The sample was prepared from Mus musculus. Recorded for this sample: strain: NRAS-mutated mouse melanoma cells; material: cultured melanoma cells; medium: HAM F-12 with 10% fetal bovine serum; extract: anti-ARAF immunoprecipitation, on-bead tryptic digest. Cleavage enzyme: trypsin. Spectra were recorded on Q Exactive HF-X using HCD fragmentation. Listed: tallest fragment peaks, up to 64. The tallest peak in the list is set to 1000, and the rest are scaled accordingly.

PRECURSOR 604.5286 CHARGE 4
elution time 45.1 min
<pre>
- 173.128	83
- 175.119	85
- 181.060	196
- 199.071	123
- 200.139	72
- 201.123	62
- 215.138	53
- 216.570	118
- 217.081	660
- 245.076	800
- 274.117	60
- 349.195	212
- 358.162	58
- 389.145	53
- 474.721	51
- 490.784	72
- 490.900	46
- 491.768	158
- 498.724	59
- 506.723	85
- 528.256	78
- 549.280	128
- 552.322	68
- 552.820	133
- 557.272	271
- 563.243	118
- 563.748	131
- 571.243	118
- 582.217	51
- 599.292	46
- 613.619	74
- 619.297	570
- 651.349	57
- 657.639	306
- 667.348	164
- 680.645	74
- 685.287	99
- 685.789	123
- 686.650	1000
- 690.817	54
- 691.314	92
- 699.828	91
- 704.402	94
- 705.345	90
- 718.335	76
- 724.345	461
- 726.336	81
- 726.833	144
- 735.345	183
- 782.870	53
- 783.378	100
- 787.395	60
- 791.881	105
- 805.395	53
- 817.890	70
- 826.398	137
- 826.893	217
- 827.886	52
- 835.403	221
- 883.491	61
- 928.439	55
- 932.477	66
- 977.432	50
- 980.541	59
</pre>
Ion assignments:
175.119,y1
349.195,y5 2+
491.768,y7 2+
549.280,y8 2+
699.828,y11 2+
735.345,y12 2+
791.881,y13 2+
528.256,y13 3+
835.403,y14 2+
557.272,y14 3+
928.439,y15 2+
619.297,y15 3+
657.639,y16 3+
686.650,y17 3+
724.345,y18 3+
245.076,b2
358.162,b3
690.817,y11-H2O 2+
691.314,y11-NH3 2+
726.336,y12-H2O 2+
726.833,y12-NH3 2+
783.378,y13-NH3 2+
826.398,y14-H2O 2+
826.893,y14-NH3 2+
217.081,a2
173.128,int. LS-CO
201.123,int. LS
274.117,int. WS
389.145,int. SDW
Peptide call: DELSDWSLAGEDDRETRHQR
Match confidence: 99%
Elemental formula: C98H151N33O39 | Explained intensity: 69% | Bonds covered: 12 of 19 | Protein match: RNA-binding protein FXR1 (Fxr1, Q61584) | Protein positions: 446-465 | Order not fixed by the main ion series: D1-E2, G10-D12, R14-E15, T16-Q19